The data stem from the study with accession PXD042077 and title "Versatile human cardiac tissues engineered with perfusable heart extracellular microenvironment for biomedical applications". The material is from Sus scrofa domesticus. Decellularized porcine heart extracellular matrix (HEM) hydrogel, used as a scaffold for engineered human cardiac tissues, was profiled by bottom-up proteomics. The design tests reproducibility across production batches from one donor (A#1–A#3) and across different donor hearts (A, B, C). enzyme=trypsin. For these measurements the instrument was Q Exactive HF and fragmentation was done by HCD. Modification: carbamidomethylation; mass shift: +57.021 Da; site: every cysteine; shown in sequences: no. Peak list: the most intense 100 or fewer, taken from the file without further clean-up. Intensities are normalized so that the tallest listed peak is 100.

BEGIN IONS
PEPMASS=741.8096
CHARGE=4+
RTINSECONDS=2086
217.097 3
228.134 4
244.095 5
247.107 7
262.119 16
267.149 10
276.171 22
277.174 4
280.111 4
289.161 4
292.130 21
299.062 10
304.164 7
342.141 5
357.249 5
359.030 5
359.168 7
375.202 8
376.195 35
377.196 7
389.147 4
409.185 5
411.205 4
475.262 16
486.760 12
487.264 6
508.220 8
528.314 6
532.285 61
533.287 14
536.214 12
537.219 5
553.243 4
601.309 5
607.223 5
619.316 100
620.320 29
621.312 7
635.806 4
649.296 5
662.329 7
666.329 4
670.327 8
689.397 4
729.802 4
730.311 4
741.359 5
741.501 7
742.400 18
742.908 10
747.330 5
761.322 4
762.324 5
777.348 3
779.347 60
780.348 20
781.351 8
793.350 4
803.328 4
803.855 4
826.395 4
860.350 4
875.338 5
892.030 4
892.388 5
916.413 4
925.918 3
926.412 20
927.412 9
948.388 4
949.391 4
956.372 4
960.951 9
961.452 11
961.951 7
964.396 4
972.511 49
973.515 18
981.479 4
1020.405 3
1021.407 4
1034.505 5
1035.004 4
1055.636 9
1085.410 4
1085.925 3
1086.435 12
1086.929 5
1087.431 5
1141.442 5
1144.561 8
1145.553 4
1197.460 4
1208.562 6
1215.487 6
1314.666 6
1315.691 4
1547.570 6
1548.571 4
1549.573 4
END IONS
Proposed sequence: SGFFNLQEDNHKGCDECFCSGVSNR (99%)
Mods: only the fixed ones
Error: +2.4 ppm
Precursor neutral mass: 2963.209 Da
Peaks accounted for:
mz,ion
619.316,y6
532.285,y5
779.347,y7
376.195,y3
620.320,y6+i
292.130,b3
926.412,y8
780.348,y7+i
262.119,int. FN
475.262,y4
533.287,y5+i
1086.435,y9
536.214,b5-NH3
927.412,y8+i
375.202,int. FNL
781.351,y7+2i
377.196,y3+i
359.168,y3-NH3
1547.570,y13
1215.487,y10
601.309,y6-H2O
649.296,b6-NH3
1141.442,y19-NH3²⁺
409.185,int. FFN
1087.431,y9+i
537.219,b5-NH3+i
762.324,y7-NH3
666.329,b6
1548.571,y13+i
289.161,y2
1197.460,y10-H2O
228.134,int. NL
1549.573,y13+2i
553.243,b5
1085.925,y18²⁺
777.348,b7-NH3